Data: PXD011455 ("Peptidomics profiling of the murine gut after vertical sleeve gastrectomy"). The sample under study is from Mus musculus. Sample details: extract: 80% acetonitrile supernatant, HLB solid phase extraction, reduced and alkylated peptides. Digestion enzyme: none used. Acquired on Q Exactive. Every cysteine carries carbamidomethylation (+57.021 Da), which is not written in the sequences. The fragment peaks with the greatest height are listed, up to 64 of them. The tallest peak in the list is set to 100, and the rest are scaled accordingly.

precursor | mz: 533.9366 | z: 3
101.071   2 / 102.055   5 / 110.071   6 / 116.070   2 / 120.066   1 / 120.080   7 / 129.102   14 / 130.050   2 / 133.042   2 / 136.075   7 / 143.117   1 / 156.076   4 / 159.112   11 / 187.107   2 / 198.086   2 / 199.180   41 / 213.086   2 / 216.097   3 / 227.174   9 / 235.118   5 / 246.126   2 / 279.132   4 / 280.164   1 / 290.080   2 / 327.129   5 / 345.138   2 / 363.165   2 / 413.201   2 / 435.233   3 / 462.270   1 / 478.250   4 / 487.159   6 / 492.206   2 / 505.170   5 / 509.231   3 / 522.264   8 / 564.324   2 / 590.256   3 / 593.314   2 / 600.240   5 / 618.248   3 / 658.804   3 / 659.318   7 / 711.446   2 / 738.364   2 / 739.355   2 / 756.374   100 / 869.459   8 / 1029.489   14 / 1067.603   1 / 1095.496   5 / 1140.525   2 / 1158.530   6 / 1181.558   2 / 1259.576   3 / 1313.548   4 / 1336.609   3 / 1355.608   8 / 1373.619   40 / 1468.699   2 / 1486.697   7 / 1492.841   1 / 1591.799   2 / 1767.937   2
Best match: IIGGTECIPHSRPY
Reliability: 99%
Competing matches: none found
Modified residues: only the fixed ones | Theoretical neutral mass: 1598.7875 Da | Error: +0.3 ppm
Ions assigned: 102.055 (imm E), 110.071 (imm H), 133.042 (imm C(cam)), 136.075 (imm Y), 198.086 (int GGT-H2O), 199.180 (a2), 216.097 (int GGT), 227.174 (b2), 235.118 (int PH), 279.132 (y2), 290.080 (int EC), 345.138 (int GGTE), 435.233 (y3), 478.250 (int PHSR), 522.264 (y4), 658.804 (y11^2), 659.318 (y5), 738.364 (y6-H2O), 739.355 (y6-NH3), 756.374 (y6), 869.459 (y7), 1029.489 (y8), 1140.525 (y9-H2O), 1158.530 (y9), 1259.576 (y10), 1355.608 (y12-H2O), 1373.619 (y12), 1468.699 (y13-H2O), 1486.697 (y13)